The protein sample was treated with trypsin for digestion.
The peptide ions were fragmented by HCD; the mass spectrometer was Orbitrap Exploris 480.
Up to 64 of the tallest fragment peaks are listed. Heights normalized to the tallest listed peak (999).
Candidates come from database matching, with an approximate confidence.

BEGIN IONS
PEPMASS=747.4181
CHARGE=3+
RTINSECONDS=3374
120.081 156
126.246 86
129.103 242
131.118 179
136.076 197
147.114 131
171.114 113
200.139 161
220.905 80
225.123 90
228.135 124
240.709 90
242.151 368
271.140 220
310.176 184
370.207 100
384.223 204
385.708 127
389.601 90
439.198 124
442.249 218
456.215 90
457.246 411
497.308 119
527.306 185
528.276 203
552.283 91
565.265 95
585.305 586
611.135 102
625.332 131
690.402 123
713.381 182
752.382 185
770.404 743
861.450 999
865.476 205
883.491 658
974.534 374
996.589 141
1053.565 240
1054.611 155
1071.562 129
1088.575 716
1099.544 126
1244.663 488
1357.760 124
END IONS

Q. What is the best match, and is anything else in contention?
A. LQQETLGILGVNLIYGAFYK [99%]

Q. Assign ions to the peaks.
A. Imm-F at 120.08 | y1-H2O at 129.10 | Imm-Y at 136.08 | y1 at 147.11 | LG internal at 171.11 | NL-CO internal at 200.14 | b2-NH3 at 225.12 | NL internal at 228.14 | b2 at 242.15 | GVN internal at 271.14 | y2 at 310.18 | b3 at 370.21 | LGVN internal at 384.22 | YGAF internal at 439.20 | y3 at 457.25 | y4 at 528.28 | y5 at 585.31 | b6 at 713.38 | b7-H2O at 752.38 | b7 at 770.40 | y7 at 861.45 | b8-H2O at 865.48 | b8 at 883.49 | y8 at 974.53 | b9 at 996.59 | y9-NH3 at 1071.56 | y9 at 1088.58 | y11 at 1244.66 | y12 at 1357.76

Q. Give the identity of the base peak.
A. m/z 861.450 is labelled y7, which refers to the last 7 residues (IYGAFYK), charge 1+.

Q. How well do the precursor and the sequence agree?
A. The deviation from the calculated m/z of 747.4157 is +3.2 ppm.

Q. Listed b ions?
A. b2, b3, b6, b7, b8 and b9.